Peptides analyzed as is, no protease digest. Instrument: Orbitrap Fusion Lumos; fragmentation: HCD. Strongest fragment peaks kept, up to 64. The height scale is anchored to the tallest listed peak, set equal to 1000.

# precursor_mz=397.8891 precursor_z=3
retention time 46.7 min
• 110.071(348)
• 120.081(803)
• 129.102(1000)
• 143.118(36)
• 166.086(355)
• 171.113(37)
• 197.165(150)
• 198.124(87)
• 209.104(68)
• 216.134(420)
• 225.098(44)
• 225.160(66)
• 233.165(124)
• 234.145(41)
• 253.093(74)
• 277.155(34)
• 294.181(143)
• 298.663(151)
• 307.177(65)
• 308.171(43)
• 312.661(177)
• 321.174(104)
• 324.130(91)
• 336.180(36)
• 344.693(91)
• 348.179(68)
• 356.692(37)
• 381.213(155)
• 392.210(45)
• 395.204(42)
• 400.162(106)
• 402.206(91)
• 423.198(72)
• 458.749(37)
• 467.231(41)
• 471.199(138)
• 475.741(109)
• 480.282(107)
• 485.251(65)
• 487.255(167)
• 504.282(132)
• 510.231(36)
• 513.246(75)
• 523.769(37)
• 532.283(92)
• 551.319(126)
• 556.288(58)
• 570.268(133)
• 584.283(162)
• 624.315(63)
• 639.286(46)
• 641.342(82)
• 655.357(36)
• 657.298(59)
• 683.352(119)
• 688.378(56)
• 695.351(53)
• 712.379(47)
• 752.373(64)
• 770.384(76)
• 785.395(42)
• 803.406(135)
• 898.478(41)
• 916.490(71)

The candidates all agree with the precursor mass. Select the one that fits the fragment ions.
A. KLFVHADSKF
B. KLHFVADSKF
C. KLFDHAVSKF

C.

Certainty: 0.99
Annotated peaks: {"immonium H": 110.071, "immonium F": 120.081, "internal-AV-CO": 143.118, "y1": 166.086, "internal-AV": 171.113, "internal-SK-H2O": 198.124, "internal-HA": 209.104, "internal-SK": 216.134, "internal-DH-CO": 225.098, "b2-NH3": 225.160, "internal-DH": 253.093, "y2-NH3": 277.155, "y2": 294.181, "internal-HAV": 308.171, "b5-NH3(2+)": 312.661, "b5(2+)": 321.174, "internal-DHA": 324.130, "y6-NH3(2+)": 336.180, "y6(2+)": 344.693, "b6-NH3(2+)": 348.179, "b6(2+)": 356.692, "y3": 381.213, "precursor-NH3(3+)": 392.210, "internal-HAVS": 395.204, "internal-FDH": 400.162, "y7(2+)": 402.206, "internal-DHAV": 423.198, "y8-NH3(2+)": 467.231, "internal-FDHA": 471.199, "y8(2+)": 475.741, "y4": 480.282, "b4-NH3": 487.255, "b4": 504.282, "internal-LFDH": 513.246, "y9-NH3(2+)": 523.769, "y9(2+)": 532.283, "y5": 551.319, "b5-NH3": 624.315, "b5": 641.342, "y6": 688.378, "b6-NH3": 695.351, "b6": 712.379, "y7-H2O": 785.395, "y7": 803.406, "b8": 898.478}